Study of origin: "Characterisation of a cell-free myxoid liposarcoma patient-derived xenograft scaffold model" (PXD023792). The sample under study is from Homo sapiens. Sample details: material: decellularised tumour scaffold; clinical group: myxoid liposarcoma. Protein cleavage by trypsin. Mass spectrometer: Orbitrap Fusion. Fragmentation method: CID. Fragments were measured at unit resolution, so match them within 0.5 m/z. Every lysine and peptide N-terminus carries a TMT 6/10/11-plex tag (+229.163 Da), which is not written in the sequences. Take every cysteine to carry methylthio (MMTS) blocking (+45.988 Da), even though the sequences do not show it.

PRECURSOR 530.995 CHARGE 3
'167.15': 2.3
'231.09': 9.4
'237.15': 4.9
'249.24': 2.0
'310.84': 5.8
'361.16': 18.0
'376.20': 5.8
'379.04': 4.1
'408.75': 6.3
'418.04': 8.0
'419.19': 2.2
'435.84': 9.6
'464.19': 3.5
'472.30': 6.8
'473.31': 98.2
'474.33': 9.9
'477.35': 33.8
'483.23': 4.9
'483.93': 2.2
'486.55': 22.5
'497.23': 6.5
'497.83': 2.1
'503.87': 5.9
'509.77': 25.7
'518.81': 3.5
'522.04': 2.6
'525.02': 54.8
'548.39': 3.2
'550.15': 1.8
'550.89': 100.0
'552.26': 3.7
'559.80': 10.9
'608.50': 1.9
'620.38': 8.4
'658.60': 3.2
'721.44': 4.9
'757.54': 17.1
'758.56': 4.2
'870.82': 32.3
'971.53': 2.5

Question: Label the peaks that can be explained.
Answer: 376.20 y1 +K; 473.31 y2 +P; 237.15 y2(2+); 620.38 y3 +M[+15.9949]; 310.84 y3(2+); 721.44 y4 +T; 361.16 y4(2+); 418.04 y5(2+) +L; 757.54 b5; 435.84 b6(2+) +L; 971.53 b7 +T; 486.55 b7(2+); 559.80 b8(2+) +M[+15.9949]; 408.75 y5-H2O(2+); 477.35 b7-H2O(2+); 550.89 b8-H2O(2+); 525.02 p-H2O(3+); 474.33 y2 isotope; 758.56 b5 isotope

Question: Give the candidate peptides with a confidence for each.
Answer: FAPIVLTM[+15.9949]PK
ID confidence: almost certain, 99%
Other contenders: none

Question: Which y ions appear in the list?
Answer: y1, y2, y3, y4 and y5.